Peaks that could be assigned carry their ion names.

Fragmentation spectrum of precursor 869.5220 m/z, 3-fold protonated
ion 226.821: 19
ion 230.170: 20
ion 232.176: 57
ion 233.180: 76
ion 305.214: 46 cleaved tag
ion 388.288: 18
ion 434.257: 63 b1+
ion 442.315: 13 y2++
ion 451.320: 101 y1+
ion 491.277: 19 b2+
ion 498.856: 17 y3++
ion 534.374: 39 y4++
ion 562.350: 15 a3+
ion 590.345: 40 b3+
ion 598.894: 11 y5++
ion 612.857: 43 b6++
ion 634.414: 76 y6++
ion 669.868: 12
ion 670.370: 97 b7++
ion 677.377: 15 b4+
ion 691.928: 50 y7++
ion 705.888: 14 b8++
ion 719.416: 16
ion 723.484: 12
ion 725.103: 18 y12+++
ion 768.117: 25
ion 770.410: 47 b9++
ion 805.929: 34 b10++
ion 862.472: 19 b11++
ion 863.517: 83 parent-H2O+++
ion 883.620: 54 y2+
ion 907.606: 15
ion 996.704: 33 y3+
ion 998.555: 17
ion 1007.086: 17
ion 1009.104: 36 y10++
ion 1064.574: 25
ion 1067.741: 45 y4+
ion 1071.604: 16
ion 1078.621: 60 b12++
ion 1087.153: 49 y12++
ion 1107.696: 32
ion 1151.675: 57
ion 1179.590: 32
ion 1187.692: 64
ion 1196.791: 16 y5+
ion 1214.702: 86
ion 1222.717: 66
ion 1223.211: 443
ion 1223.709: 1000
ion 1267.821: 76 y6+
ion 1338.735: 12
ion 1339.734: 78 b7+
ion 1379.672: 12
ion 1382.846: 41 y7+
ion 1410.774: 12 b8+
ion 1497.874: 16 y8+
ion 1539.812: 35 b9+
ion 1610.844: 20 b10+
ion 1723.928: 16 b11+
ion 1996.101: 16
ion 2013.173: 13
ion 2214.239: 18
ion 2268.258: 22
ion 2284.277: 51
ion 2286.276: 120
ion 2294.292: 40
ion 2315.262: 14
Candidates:
1) (tmtpro)-EGVSK(tmtpro)DDAEALK(tmtpro)K(tmtpro) | 99%
Mods: a TMTpro tag on the N-terminus, a TMTpro tag on K5, a TMTpro tag on K12 and a TMTpro tag on K13
Mass error: +0.3 ppm
Explained intensity: 37%
Cleavages seen: 12 of 12
Order not fixed by the main ion series: none

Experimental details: Protease for the digest: trypsin. Data acquired on Orbitrap Fusion Lumos.